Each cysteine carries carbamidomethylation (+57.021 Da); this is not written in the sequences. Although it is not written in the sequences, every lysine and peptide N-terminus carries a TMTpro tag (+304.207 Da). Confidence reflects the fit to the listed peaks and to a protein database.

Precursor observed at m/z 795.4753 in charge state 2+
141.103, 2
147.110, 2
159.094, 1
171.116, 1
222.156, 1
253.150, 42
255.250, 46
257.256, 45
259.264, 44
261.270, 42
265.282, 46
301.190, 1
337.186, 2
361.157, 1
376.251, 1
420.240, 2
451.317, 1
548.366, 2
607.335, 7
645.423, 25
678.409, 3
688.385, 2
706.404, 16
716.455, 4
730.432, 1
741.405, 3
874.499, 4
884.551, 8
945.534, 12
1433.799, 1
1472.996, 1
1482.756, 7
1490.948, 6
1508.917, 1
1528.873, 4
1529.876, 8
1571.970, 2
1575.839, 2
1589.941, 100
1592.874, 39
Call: ASGSVPAAPPK [0.99]
Molecular formula: C59[13C]14H122N14[15N]4O20
Calculated monoisotopic mass: 1588.9434 Da
Precursor error: -4.6 ppm
Matched intensity: 34%
Bonds covered: 7 of 10
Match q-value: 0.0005
Order taken from the database: S2-S4, P6-A7
Fragment ions:
451.317: y1
548.366: y2
645.423: y3
716.455: y4
884.551: y6
376.251: b1
607.335: b4
706.404: b5
874.499: b7
945.534: b8
688.385: b5-H2O
678.409: a5
1589.941: precursor

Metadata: Origin (species): Cricetulus griseus. Experimental condition: run type: fraction series; strain: CHO-K1 GS; material: cells; extract: tryptic peptides, high pH reversed-phase fraction; fraction: fraction 3. The peptides come from proteins digested with trypsin. The instrument used was timsTOF Pro.